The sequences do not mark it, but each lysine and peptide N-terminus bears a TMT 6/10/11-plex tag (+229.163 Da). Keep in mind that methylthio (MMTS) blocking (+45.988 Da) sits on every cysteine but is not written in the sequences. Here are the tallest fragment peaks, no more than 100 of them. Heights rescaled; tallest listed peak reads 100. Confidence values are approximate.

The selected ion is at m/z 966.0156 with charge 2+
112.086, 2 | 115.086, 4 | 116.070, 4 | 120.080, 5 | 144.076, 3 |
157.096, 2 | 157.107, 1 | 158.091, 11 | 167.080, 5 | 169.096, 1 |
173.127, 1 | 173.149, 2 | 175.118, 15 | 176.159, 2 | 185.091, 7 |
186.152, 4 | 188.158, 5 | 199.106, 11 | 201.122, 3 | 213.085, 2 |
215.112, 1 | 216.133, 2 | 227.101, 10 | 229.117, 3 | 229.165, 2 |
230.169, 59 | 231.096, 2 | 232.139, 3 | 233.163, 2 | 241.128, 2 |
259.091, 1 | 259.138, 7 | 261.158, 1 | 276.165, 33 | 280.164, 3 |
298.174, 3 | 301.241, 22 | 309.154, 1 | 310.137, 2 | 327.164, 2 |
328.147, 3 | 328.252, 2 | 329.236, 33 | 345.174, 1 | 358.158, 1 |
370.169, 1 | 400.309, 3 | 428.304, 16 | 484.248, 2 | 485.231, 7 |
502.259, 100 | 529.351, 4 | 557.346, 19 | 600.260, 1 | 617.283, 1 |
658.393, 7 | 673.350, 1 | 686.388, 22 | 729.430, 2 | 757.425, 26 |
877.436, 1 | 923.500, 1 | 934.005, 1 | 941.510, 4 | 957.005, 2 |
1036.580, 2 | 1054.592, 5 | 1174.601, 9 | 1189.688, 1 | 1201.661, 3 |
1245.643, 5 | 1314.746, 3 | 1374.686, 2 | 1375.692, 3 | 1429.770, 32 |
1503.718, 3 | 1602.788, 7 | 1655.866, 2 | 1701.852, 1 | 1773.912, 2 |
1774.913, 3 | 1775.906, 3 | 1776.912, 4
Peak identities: 175.12 y1 | 276.17 y2 | 502.26 y4 | 617.28 y5 | 877.44 y7 | 1174.60 y10 | 1245.64 y11 | 1374.69 y12 | 1503.72 y13 | 1602.79 y14 | 329.24 b1 | 428.30 b2 | 557.35 b3 | 686.39 b4 | 757.43 b5 | 941.51 b7 | 1054.59 b8 | 1201.66 b9 | 1314.75 b10 | 1429.77 b11 | 1655.87 b13 | 157.11 y1-H2O | 158.09 y1-NH3 | 259.14 y2-NH3 | 484.25 y4-H2O | 485.23 y4-NH3 | 600.26 y5-NH3 | 923.50 b7-H2O | 1036.58 b8-H2O | 301.24 a1 | 400.31 a2 | 529.35 a3 | 658.39 a4 | 729.43 a5 | 957.01 parent-H2O++ | 157.10 internal-PS-CO | 167.08 internal-PS-H2O | 169.10 internal-AP | 173.13 internal-SI-CO | 185.09 internal-PS | 199.11 internal-PE-CO | 201.12 internal-SI | 213.09 internal-DP | 227.10 internal-PE | 229.12 internal-VE | 231.10 internal-ET | 233.16 internal-IF-CO | 259.09 internal-EE | 261.16 internal-IF | 280.16 internal-PSI-H2O | 298.17 internal-PSI | 310.14 internal-PET-H2O | 328.15 internal-PET | 358.16 internal-VEE | 673.35 internal-PSIFLD | 112.09 immonium R-NH3 | 120.08 immonium F | 230.17 tag ion | 1375.69 y12 isotope
Putative peptide: VVEEAPSIFLDPETR
Confidence: very high
Competing matches: none
Modifications: only the fixed ones
Precursor neutral mass: 1930.017 Da

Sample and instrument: Species in the dataset: Mus musculus and Rattus norvegicus. Protein cleavage by trypsin. The measurements were made on Q Exactive HF.